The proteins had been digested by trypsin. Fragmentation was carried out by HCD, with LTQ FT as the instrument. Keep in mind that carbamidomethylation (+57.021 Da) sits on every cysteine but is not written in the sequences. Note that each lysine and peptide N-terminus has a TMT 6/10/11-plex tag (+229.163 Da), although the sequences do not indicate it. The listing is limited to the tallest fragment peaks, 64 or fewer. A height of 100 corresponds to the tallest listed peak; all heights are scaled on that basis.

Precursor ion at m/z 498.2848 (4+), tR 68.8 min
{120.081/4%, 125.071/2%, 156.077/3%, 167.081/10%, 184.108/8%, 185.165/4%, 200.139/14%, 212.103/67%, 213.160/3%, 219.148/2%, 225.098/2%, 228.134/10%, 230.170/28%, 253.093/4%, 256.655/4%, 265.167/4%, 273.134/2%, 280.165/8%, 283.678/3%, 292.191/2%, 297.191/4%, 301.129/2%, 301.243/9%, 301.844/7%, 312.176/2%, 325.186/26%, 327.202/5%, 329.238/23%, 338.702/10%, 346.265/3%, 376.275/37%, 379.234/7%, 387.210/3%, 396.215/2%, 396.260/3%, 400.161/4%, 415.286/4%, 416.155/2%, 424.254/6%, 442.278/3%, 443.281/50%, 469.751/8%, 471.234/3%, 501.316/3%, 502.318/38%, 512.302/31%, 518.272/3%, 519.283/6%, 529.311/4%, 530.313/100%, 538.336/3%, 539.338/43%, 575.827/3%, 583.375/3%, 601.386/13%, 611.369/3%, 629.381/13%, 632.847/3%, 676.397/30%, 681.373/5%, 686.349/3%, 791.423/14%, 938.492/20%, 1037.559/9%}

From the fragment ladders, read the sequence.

The precursor at m/z 498.2848 with charge 4+ has a neutral mass of 1989.110 Da.

The y series is read from the C-terminus and starts from water plus a proton (19.018):
y1 376.275: +357.257 = K(+229.16)
y2 539.338: +163.063 = Y
y3 676.397: +137.059 = H
y4 791.423: +115.026 = D
y5 938.492: +147.069 = F
y6 1037.559: +99.067 = V
Taking the last y ion from MH+ leaves 952.56 = an open gap

b series, N-terminal residue first, counted from a proton (1.007):
b1 329.238: +328.231 = V with the terminal +229.16
b2 443.281: +114.043 = N
b3 530.313: +87.032 = S
b4 629.381: +99.068 = V

The complement of y 1037.559 lies 324.18 from b 629.381: an open gap

Putting the steps together: VNSV<324.18>VFDHYK. This is not a full sequence.

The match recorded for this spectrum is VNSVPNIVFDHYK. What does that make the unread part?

324.18 = PNI (calculated 324.180)
Whole peptide: calculated 1989.109 Da, measured 1989.110.

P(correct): 99%
Peak identities:
ion	m/z
imm. F	120.08
internal PN-CO	184.11
internal IV-CO	185.17
internal NI-CO	200.14
internal PN	212.10
internal IV	213.16
internal DH-CO	225.10
internal NI	228.13
whole tag	230.17
internal DH	253.09
internal HY-CO	273.13
internal HY	301.13
a1	301.24
internal PNI	325.19
internal NIV	327.20
b1	329.24
y3^2	338.70
y1	376.28
y4-H2O^2	387.21
y4^2	396.22
internal FDH	400.16
a2	415.29
internal DHY	416.16
internal VPNI	424.25
b2	443.28
y5^2	469.75
a3	502.32
b3-H2O	512.30
y6^2	519.28
b3	530.31
y2	539.34
y7^2	575.83
a4	601.39
b4-H2O	611.37
b4	629.38
y8^2	632.85
y3	676.40
y9^2	681.37
internal PNIVFD	686.35
y4	791.42
y5	938.49
y6	1037.56